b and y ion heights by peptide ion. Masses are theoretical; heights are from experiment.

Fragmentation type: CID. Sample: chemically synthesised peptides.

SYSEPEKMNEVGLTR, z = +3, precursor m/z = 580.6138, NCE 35
[175.119]=1 = y1
[195.129]=1 = y3++
[251.103]=12 = b2
[273.174]=2 = y5++
[276.167]=2 = y2
[337.695]=1 = y6++
[338.135]=3 = b3
[389.251]=3 = y3
[394.717]=2 = y7++
[411.187]=1 = b7++
[446.272]=47 = y4
[460.237]=1 = y8++
[467.177]=8 = b4
[476.708]=1 = b8++
[524.284]=3 = y9++
[533.729]=2 = b9++
[545.341]=18 = y5
[564.230]=2 = b5
[588.806]=1 = y10++
[598.250]=10 = b10++
[637.332]=40 = y11++
[647.785]=25 = b11++
[674.383]=4 = y6
[676.295]=4 = b12++
[693.273]=5 = b6
[701.853]=12 = y12++
[732.837]=2 = b13++
[745.369]=100 = y13++
[788.426]=2 = y7
[821.368]=2 = b7
[826.901]=1 = y14++
[919.467]=1 = y8
[952.408]=1 = b8
[1047.562]=1 = y9
[1066.451]=1 = b9
[1176.604]=1 = y10
[1195.494]=3 = b10
[1351.583]=1 = b12

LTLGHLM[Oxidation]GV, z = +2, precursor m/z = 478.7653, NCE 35
[175.108]=6 = y2
[215.139]=13 = b2
[315.157]=3 = y6++
[318.197]=3 = b6++
[322.143]=5 = y3
[328.223]=7 = b3
[371.699]=8 = y7++
[385.245]=49 = b4
[391.715]=14 = b7++
[420.226]=100 = b8++
[435.227]=21 = y4
[522.303]=2 = b5
[572.286]=3 = y5
[629.308]=10 = y6
[635.388]=3 = b6
[742.392]=33 = y7
[782.423]=13 = b7
[839.444]=19 = b8
[843.439]=8 = y8

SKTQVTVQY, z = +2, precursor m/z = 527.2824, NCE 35
[182.081]=28 = y1
[216.134]=15 = b2
[223.124]=1 = b4++
[310.140]=50 = y2
[317.182]=2 = b3
[323.182]=1 = b6++
[372.716]=5 = b7++
[409.208]=18 = y3
[436.745]=37 = b8++
[445.241]=15 = b4
[483.766]=1 = y8++
[510.256]=94 = y4
[544.309]=100 = b5
[609.324]=17 = y5
[645.357]=24 = b6
[737.383]=3 = y6
[744.425]=69 = b7
[838.430]=25 = y7
[872.484]=87 = b8
[966.525]=1 = y8

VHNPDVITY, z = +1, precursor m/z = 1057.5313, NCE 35
[351.178]=10 = b3
[396.213]=1 = y3
[448.230]=1 = b4
[495.281]=1 = y4
[563.257]=10 = b5
[610.308]=1 = y5
[662.326]=46 = b6
[707.361]=39 = y6
[775.410]=100 = b7
[821.404]=16 = y7
[876.457]=39 = b8
[958.463]=5 = y8

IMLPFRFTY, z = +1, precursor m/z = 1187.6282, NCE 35
[358.216]=3 = b3
[430.197]=1 = y3
[455.269]=2 = b4
[586.298]=13 = y4
[602.337]=3 = b5
[733.367]=6 = y5
[758.438]=100 = b6
[830.420]=80 = y6
[905.507]=23 = b7
[943.504]=29 = y7
[1006.554]=89 = b8
[1074.544]=11 = y8

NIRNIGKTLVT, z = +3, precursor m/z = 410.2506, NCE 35
[120.066]=5 = y1
[219.134]=1 = y2
[228.134]=3 = b2
[249.643]=1 = b4++
[281.184]=1 = y5++
[306.185]=5 = b5++
[309.695]=1 = y6++
[332.218]=1 = y3
[334.696]=1 = b6++
[366.237]=1 = y7++
[384.235]=1 = b3
[398.743]=21 = b7++
[449.267]=1 = b8++
[498.278]=4 = b4
[501.309]=19 = y9++
[505.809]=8 = b9++
[555.343]=100 = b10++
[557.851]=2 = y10++
[561.361]=1 = y5
[611.362]=5 = b5
[618.382]=6 = y6
[668.384]=3 = b6
[796.479]=1 = b7
[897.526]=1 = b8

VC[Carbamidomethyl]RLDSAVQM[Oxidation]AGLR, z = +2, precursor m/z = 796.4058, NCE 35
[260.106]=1 = b2
[288.203]=1 = y2
[345.224]=2 = y3
[395.716]=1 = y7++
[401.697]=1 = b7++
[416.207]=12 = b3
[416.262]=12 = y4
[431.234]=1 = y8++
[451.232]=1 = b8++
[474.750]=3 = y9++
[515.261]=1 = b9++
[529.292]=4 = b4
[532.264]=1 = y10++
[563.297]=2 = y5
[588.779]=1 = b10++
[588.806]=1 = y11++
[644.318]=100 = b5
[652.808]=1 = b12++
[666.856]=2 = y12++
[691.356]=7 = y6
[709.350]=3 = b13++
[731.350]=4 = b6
[746.872]=10 = y13++
[790.424]=1 = y7
[802.388]=2 = b7
[861.461]=5 = y8
[901.456]=8 = b8
[948.493]=62 = y9
[1029.515]=7 = b9
[1063.520]=7 = y10
[1176.550]=10 = b10
[1176.604]=10 = y11
[1247.587]=2 = b11
[1304.609]=2 = b12
[1332.705]=1 = y12
[1417.693]=5 = b13
[1492.736]=1 = y13

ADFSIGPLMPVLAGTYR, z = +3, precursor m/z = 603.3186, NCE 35
[175.119]=4 = y1
[187.071]=3 = b2
[220.119]=1 = y3++
[248.629]=2 = y4++
[284.148]=2 = y5++
[334.140]=9 = b3
[338.182]=2 = y2
[340.690]=6 = y6++
[390.224]=1 = y7++
[421.172]=15 = b4
[438.751]=49 = y8++
[439.230]=49 = y3
[496.251]=58 = y4
[504.271]=7 = y9++
[534.256]=56 = b5
[567.289]=36 = y5
[609.339]=3 = y11++
[637.850]=100 = y12++
[680.373]=18 = y6
[688.330]=2 = b7
[694.392]=26 = y13++
[737.908]=14 = y14++
[779.441]=12 = y7
[801.414]=10 = b8
[868.956]=1 = y16++
[876.494]=17 = y8
[932.455]=17 = b9
[1007.534]=3 = y9
[1029.507]=1 = b10
[1128.576]=9 = b11
[1241.660]=1 = b12